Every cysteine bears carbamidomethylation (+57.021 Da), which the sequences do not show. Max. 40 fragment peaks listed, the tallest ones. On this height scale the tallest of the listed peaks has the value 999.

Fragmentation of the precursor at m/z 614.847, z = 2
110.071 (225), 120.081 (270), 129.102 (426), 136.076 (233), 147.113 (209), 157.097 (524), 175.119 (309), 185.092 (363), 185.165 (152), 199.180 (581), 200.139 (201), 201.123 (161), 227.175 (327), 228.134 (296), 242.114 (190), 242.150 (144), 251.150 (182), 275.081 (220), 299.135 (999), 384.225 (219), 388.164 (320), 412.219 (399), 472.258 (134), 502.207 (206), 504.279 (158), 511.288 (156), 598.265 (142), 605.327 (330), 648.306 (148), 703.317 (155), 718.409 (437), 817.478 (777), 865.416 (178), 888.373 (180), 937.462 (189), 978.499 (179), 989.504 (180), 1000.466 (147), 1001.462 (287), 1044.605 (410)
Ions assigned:
  147.11 y1
  504.28 y6
  605.33 y7
  718.41 y8
  817.48 y9
  1044.61 y12
  185.09 b2
  242.11 b3
  299.14 b4
  412.22 b5
  511.29 b6
  129.10 y1-18
  200.14 y2-18
  201.12 y2-17
  157.10 a2
  384.23 a5
  228.13 int GGI
Call: [+26.0157]-SAGGIVLTGSAAAK - probable
Calculated monoisotopic mass: 1227.6823 Da; Intensity explained: 55%; Bond coverage: 8 of 13; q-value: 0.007

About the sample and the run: The proteins were cleaved with trypsin. How were the spectra acquired? On Orbitrap Exploris 480, using HCD.